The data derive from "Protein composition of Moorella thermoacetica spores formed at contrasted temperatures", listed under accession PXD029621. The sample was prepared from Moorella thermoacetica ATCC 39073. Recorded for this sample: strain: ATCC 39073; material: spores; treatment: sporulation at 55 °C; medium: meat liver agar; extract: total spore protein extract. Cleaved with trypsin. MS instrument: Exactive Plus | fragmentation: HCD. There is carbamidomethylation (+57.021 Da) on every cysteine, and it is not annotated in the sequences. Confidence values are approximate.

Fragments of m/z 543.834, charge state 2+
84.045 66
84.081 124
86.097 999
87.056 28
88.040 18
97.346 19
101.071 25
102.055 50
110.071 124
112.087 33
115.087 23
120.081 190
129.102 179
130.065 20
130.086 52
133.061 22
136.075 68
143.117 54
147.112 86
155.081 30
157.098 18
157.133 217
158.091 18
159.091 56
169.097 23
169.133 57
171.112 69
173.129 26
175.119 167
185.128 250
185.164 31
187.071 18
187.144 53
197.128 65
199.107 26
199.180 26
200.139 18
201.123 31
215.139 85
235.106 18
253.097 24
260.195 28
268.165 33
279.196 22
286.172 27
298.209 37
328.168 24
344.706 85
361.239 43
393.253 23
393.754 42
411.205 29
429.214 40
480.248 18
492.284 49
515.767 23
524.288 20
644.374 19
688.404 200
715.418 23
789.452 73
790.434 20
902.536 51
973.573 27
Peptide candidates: {"LALTPVMTLK": "very strong"}
Modifications: none | Bonds covered: 7 of 9 | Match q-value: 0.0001 | Order taken from the database: P5-V6, M7-T8
Assignments:
- y1, 147.11
- y2, 260.20
- y4, 492.28
- y6, 688.40
- y6++, 344.71
- y7, 789.45
- y8, 902.54
- y9, 973.57
- b2, 185.13
- b3, 298.21
- y1-H2O, 129.10
- y1-NH3, 130.09
- a2, 157.13
- PV-CO internal, 169.13
- TP-CO internal, 171.11
- LT-CO internal, 187.14
- PV internal, 197.13
- TP internal, 199.11
- LT internal, 215.14
- PVM internal, 328.17
- TPVM internal, 429.21
- imm(K-NH3), 84.08
- imm(L/I), 86.10